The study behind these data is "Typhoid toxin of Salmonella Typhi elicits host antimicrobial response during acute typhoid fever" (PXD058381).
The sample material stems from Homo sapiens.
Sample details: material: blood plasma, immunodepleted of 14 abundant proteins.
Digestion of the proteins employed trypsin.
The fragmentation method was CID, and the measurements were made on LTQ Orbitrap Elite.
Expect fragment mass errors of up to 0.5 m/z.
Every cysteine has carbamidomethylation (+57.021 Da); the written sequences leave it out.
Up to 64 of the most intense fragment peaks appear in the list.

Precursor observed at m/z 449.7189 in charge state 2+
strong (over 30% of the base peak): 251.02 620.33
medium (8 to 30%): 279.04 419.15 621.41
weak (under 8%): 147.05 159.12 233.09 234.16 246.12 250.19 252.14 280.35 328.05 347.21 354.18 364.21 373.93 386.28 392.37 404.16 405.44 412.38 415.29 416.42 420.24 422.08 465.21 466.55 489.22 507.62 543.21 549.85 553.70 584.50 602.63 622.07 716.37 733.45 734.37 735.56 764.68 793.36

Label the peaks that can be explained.
y1 = 147.05; immonium W = 159.12; a2 = 251.02; b2 = 279.04; b3 = 392.37; y5 = 620.33; y5 13C = 621.41; b6-H2O = 734.37; b6-H2O 13C = 735.56

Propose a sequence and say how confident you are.
YDLSWSK - 95%

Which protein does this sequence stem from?
Jouberin (AHI1, Q8N157), residues 658 to 664.